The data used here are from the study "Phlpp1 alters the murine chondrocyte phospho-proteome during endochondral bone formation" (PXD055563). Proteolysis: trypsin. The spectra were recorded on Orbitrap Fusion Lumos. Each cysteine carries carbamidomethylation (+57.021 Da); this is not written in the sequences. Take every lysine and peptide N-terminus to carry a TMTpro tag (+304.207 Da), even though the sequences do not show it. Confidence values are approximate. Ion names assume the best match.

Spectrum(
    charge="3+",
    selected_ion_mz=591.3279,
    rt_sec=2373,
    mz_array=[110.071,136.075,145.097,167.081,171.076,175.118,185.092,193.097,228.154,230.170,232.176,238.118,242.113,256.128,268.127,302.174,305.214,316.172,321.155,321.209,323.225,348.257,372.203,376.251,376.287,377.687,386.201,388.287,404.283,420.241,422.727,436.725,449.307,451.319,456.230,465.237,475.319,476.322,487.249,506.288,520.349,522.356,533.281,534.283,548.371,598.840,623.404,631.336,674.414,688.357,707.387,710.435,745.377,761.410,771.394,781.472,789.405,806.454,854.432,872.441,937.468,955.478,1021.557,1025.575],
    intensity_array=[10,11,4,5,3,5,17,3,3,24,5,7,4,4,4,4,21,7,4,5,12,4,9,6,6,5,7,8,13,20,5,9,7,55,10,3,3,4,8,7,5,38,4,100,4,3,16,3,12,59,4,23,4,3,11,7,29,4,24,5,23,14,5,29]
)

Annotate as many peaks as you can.
y1 = 451.32, y2 = 522.36, y3 = 623.40, y4 = 710.44, y5 = 781.47, b1 = 420.24, b2 = 534.28, b3 = 631.34, b4 = 688.36, b5 = 789.41, b5-H2O = 771.39, b6-H2O = 872.44, a2 = 506.29, a5 = 761.41, int(PGT-H2O) = 238.12, int(PGT) = 256.13, tag ion = 305.21

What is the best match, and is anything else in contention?
DNPGTTTASTAK
How sure: 99%
Not ruled out: -